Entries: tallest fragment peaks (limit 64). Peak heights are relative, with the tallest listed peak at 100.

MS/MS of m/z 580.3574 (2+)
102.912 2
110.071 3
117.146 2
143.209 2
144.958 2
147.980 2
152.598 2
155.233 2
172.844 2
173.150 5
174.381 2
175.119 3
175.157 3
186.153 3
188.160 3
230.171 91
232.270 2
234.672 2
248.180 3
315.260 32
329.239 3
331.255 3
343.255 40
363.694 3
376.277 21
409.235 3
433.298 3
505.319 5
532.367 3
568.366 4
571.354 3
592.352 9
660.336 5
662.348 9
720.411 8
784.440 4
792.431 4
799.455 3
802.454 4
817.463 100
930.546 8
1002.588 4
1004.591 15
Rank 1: [+229.1629]-IPGASEK[+229.1629]
How sure: 75%
Next best: [+229.1629]-LPGASEK[+229.1629] (confidence 20%)
Precursor neutral mass: 1158.700 Da
Annotation (best match):
102.912 2 ?
110.071 3 ?
117.146 2 ?
143.209 2 ?
144.958 2 ?
147.980 2 ?
152.598 2 ?
155.233 2 ?
172.844 2 ?
173.150 5 ?
174.381 2 ?
175.119 3 ?
175.157 3 ?
186.153 3 ?
188.160 3 ?
230.171 91 intact tag
232.270 2 ?
234.672 2 ?
248.180 3 ?
315.260 32 a_1
329.239 3 ?
331.255 3 ?
343.255 40 b_1
363.694 3 ?
376.277 21 y_1
409.235 3 y_6++
433.298 3 ?
505.319 5 y_2
532.367 3 ?
568.366 4 b_4
571.354 3 p-H2O++
592.352 9 y_3
660.336 5 ?
662.348 9 ?
720.411 8 y_5
784.440 4 b_6
792.431 4 ?
799.455 3 y_6-H2O
802.454 4 ?
817.463 100 y_6
930.546 8 ?
1002.588 4 ?
1004.591 15 ?

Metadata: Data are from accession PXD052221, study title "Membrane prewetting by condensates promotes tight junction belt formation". Source organism: Canis lupus familiaris. Recorded for this sample: strain: MDCK-II. The protease used was trypsin. Spectrometer: Orbitrap Fusion Lumos.